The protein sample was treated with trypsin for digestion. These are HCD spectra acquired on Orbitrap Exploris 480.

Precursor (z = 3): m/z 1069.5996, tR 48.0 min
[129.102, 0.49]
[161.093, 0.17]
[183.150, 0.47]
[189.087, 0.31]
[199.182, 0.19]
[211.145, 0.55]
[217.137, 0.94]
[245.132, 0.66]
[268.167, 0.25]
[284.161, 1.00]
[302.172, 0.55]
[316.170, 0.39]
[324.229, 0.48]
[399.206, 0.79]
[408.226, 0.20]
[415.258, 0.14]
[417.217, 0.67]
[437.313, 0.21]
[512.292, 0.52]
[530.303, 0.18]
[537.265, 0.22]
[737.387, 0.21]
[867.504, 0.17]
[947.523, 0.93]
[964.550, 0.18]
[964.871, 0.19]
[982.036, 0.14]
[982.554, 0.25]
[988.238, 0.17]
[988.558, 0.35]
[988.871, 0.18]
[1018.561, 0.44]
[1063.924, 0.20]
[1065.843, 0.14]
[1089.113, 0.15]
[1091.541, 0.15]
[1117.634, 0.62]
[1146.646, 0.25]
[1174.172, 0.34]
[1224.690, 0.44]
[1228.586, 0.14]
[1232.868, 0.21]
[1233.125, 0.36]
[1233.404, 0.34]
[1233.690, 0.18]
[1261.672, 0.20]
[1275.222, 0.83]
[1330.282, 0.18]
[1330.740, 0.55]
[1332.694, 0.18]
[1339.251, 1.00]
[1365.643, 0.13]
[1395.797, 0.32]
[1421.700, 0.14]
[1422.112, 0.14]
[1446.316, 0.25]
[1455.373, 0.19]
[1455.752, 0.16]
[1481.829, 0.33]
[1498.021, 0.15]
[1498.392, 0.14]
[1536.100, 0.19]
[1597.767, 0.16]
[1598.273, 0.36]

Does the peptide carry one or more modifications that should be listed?
None.

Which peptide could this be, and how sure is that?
{"MIATIQTTLGTIKIELFADKAPITVENFK": "99%"}

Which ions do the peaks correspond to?
129.102 (y1-H2O+) | 183.150 (internal-PI-CO) | 211.145 (internal-PI) | 217.137 (a2+) | 245.132 (b2+) | 316.170 (b3+) | 399.206 (b4-H2O+) | 408.226 (y3+) | 417.217 (b4+) | 512.292 (b5-H2O+) | 530.303 (b5+) | 537.265 (y4+) | 737.387 (y6+) | 947.523 (y8+) | 964.550 (b18-H2O++) | 982.036 (y17++) | 1018.561 (y9+) | 1063.924 (p-NH3+++) | 1089.113 (y19++) | 1117.634 (y20++) | 1146.646 (y10+) | 1174.172 (y21++) | 1224.690 (y22++) | 1261.672 (y11+) | 1275.222 (y23++) | 1330.740 (y24-NH3++) | 1339.251 (y24++) | 1395.797 (y25++) | 1446.316 (y26++) | 1481.829 (y27++)

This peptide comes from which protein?
peptidylprolyl isomerase (ppiB_1, A0A2L1CCJ2, Methanococcus maripaludis), residues 1 to 29 (shared; other genes: 7).